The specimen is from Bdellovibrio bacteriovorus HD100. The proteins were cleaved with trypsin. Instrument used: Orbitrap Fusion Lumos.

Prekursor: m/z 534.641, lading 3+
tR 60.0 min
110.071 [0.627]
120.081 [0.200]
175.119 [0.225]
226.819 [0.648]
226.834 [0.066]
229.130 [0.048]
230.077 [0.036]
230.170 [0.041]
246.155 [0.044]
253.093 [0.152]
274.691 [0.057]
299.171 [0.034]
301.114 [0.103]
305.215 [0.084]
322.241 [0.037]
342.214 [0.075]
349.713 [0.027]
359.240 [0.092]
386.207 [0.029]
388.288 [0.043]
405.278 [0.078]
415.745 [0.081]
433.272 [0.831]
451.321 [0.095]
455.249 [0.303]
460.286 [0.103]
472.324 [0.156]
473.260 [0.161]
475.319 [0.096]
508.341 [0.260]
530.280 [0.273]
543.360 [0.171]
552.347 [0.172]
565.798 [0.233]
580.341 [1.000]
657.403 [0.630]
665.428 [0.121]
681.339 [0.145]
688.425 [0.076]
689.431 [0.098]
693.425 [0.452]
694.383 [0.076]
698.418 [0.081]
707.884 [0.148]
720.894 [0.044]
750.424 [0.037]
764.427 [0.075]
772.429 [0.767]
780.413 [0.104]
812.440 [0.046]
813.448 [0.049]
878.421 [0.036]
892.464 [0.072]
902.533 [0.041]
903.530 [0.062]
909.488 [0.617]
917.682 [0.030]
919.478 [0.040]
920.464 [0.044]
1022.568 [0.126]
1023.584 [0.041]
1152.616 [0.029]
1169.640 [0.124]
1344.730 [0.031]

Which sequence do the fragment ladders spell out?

Precursor neutral mass is 1600.901 Da (m/z 534.641, charge state 3+).

The y series is read from the C-terminus and starts from water plus a proton (19.018):
y1 175.119: +156.101 = R
y2 246.155: +71.036 = A
y3 359.240: +113.085 = L/I
y4 472.324: +113.084 = L/I
y5 543.360: +71.036 = A
y6 657.403: +114.043 = N
y7 772.429: +115.026 = D
y8 909.488: +137.059 = H
y9 1022.568: +113.080 = L/I
y10 1169.640: +147.072 = F
Taking the last y ion from MH+ leaves 432.27 = Q with the terminal +304.21

From the N-terminus, the b series, with one proton (1.007) as its origin:
b1 433.272: +432.265 = Q with the terminal +304.21
b2 580.341: +147.069 = F
b3 693.425: +113.084 = L/I

Calculated mass 1600.901 Da; matched peptide [TMTpro]-QFIHDNALLAR. Caveat: nothing in these steps tells L from I.

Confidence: 99%
Fragment ions: b2 (580.34) | b1 (433.27) | y7 (772.43) | y6 (657.40) | immonium H (110.07) | y8 (909.49) | b3 (693.43) | y8 2+ (455.25) | b6 2+ (530.28) | b7 2+ (565.80) | y1 (175.12) | immonium F (120.08) | a2 (552.35) | y5 (543.36) | b5 2+ (473.26) | y4 (472.32) | int(HD) (253.09) | y9 (1022.57) | y10 (1169.64) | a3 (665.43) | int(DNA) (301.11) | y3 (359.24) | intact tag (305.22) | b4 2+ (415.75) | a1 (405.28) | y3-NH3 (342.21) | y8-NH3 (892.46) | y2-NH3 (229.13) | y2 (246.16) | int(DN) (230.08) | int(NAL) (299.17) | y10-NH3 (1152.62)